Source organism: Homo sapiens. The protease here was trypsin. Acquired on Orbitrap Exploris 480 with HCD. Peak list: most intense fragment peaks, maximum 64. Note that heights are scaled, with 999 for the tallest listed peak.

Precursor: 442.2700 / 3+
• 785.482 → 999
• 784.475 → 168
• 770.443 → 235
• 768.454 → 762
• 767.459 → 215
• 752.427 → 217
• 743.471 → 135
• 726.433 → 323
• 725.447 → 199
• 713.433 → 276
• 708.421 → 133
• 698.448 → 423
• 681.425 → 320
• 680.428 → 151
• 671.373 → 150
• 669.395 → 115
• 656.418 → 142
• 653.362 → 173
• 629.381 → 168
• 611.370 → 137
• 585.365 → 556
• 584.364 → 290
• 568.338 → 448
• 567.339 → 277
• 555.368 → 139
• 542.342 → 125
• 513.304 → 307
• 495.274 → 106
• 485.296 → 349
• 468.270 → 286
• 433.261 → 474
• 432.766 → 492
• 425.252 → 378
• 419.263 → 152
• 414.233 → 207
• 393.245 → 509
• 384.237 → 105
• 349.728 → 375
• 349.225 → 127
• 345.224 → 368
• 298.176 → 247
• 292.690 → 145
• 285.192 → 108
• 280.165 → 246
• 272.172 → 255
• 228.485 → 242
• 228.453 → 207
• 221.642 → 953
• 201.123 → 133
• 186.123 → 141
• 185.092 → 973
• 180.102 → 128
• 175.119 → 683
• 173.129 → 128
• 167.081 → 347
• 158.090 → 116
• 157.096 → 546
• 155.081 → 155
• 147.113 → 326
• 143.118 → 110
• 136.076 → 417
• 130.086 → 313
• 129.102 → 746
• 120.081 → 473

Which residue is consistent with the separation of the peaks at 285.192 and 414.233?
For a gap of 129.041, the match is glutamate (E), with residue mass 129.043.

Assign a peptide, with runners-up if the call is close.
VGKEVVGTLPGLR
Confidence: 99%

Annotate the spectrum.
a2 (129.102), b2 (157.096), y1-NH3 (158.090), y1 (175.119), y4^2 (221.642), b3 (285.192), b6-NH3^2 (298.176), y3 (345.224), b4 (414.233), y4-NH3 (425.252), b9-H2O^2 (433.261), b5 (513.304), y5 (555.368), b12-NH3^2 (567.339), y6 (656.418), b7 (669.395), y7 (713.433), b8-H2O (752.427), b8 (770.443)